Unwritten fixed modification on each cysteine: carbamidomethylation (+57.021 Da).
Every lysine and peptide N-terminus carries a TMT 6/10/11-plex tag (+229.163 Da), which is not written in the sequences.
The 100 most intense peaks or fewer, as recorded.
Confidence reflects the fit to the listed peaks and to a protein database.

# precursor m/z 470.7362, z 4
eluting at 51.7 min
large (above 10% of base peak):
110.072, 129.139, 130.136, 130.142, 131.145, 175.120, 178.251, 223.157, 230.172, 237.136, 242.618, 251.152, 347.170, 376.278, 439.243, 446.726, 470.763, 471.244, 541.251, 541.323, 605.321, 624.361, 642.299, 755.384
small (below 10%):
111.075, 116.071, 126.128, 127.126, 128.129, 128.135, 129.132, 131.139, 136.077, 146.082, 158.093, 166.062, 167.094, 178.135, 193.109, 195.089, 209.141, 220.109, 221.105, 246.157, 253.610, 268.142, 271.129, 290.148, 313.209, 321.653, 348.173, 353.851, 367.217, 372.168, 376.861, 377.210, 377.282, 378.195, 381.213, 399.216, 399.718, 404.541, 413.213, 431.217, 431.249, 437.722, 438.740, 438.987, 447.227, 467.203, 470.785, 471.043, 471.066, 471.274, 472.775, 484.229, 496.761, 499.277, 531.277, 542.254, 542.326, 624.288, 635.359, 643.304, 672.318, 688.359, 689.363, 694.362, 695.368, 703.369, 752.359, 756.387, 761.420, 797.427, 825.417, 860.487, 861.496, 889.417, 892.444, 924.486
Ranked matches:
1. M(ox)LDM(ox)HVHLTGHGDR: firm, 99%
Mods: oxidation on M1 and oxidation on M4 | Explained intensity: 68% | Backbone bonds with an ion: 12 of 13 | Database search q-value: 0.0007 | Protein match: Histidinol-phosphatase (Dhaf_4086, B8FT79) | Protein positions: 1-14 | Measured neutral mass: 1878.916 Da | Stretches of unproven order: L2-D3
What each peak is: imm. H = 110.072, imm. H isotope = 111.075, reporter = 126.128, reporter = 127.126, reporter = 128.129, reporter = 128.135, reporter = 129.132, reporter = 129.139, reporter = 130.136, reporter = 130.142, reporter = 131.139, reporter = 131.145, y1-NH3 = 158.093, GH-CO internal = 167.094, y1 = 175.120, GH internal = 195.089, HV-CO internal = 209.141, HL-CO internal = 223.157, tag ion = 230.172, HV internal = 237.136, y4++ = 242.618, HL internal = 251.152, y5++ = 271.129, y2 = 290.148, y6++ = 321.653, y3 = 347.170, y3 isotope = 348.173, y10+++ = 376.861, b1 = 377.210, y7++ = 378.195, y8-H2O++ = 437.722, y8++ = 446.726, y8++ isotope = 447.227, y4-NH3 = 467.203, y4 = 484.229, y5 = 541.251, b3-CH4SO = 541.323, y5 isotope = 542.254, b3-CH4SO isotope = 542.326, b3 = 605.321, y6-H2O = 624.288, y6 = 642.299, y6 isotope = 643.304, b4-CH4SO = 688.359, b4-CH4SO isotope = 689.363, b4 = 752.359, y7 = 755.384, y7 isotope = 756.387, b5-CH4SO = 825.417, b5 = 889.417, y8 = 892.444, b6-CH4SO = 924.486

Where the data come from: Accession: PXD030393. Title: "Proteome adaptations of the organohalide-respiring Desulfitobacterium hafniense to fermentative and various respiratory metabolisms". Species sampled: Desulfitobacterium hafniense DCB-2. Sample conditions: strain: DCB-2; material: cells; extract: OFF-Gel peptide fraction; fraction: 08. Digestion: trypsin. Instrument = Orbitrap Fusion Lumos; fragmentation = HCD.